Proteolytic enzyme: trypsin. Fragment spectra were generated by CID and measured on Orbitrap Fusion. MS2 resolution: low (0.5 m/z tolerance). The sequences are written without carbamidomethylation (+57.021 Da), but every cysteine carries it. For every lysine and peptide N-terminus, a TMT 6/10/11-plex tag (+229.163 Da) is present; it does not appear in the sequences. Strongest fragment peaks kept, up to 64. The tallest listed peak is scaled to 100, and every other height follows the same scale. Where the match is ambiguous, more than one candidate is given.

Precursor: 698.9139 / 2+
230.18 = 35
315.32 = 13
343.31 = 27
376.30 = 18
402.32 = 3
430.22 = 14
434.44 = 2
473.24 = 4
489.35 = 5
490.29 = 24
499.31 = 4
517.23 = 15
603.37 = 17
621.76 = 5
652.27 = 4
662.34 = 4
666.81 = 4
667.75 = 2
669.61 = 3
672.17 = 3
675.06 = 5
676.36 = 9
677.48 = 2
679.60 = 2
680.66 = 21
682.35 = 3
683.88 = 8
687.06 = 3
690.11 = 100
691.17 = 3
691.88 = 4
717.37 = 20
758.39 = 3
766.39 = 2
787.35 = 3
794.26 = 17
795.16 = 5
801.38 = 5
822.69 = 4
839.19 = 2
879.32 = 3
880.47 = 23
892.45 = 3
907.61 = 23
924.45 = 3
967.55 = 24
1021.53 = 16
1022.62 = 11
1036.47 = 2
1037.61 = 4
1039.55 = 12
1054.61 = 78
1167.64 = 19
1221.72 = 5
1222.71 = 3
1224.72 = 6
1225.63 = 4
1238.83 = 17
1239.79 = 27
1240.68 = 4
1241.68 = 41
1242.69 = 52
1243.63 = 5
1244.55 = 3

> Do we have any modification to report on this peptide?
Modifications to report: none.

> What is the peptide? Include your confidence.
LSSYNLNK
Est. probability: 0.99

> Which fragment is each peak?
315.32 → a1
343.31 → b1
376.30 → y1
402.32 → a2
430.22 → b2
473.24 → y2-NH3
489.35 → a3
490.29 → y2
499.31 → b3-H2O
517.23 → b3
603.37 → y3
662.34 → b4-H2O
690.11 → precursor-H2O(2+)
717.37 → y4
766.39 → a5
794.26 → b5
795.16 → b5 13C
880.47 → y5
907.61 → b6
967.55 → y6
1021.53 → b7
1022.62 → b7 13C
1036.47 → y7-H2O
1037.61 → y7-NH3
1054.61 → y7

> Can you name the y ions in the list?
y1, y2, y3, y4, y5, y6 and y7.

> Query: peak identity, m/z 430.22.
At m/z 430.22 the ion is b2, which denotes the first 2 residues (LS), charge 1+.

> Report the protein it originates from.
Uncharacterized protein (PAPYR_8317, A0ABQ8UGH5), residues 20 to 27.

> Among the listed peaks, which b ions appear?
b1, b2, b3, b5, b6 and b7.